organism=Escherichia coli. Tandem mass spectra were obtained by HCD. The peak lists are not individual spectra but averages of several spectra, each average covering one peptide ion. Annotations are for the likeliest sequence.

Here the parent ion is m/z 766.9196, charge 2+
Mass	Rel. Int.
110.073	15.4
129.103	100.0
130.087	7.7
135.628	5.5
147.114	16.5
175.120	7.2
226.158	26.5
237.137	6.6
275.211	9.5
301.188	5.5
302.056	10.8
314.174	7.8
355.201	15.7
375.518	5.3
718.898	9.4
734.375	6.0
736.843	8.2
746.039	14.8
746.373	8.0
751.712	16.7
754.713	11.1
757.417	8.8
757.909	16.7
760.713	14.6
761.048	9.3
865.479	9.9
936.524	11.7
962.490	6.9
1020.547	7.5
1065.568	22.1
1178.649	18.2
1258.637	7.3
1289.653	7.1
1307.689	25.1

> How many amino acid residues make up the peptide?
13 residues long.

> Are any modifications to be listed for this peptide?
No.

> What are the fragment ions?
y1 +K (147.114), y2 +K (275.211), y7 (865.479), y8 +A (936.524), y9 +E (1065.568), y10 +I (1178.649), y11 +E (1307.689), b2 +PK (226.158), b3 +E (355.201), b11 (1258.637), y1-H2O (129.103), y1-NH3 (130.087), p-H2O 2+ (757.909), int. IEA (314.174)

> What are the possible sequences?
PKEIEAAYNELKK (99%)

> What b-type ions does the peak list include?
b2, b3 and b11.

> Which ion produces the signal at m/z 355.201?
The peak at m/z 355.201 belongs to b3, i.e. the first 3 residues (PKE), charge 1+.

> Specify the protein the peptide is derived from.
Spermidine/putrescine-binding periplasmic protein (potD, P0AFK9), residues 189 to 201.

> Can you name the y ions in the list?
y1, y2, y7, y8, y9, y10 and y11.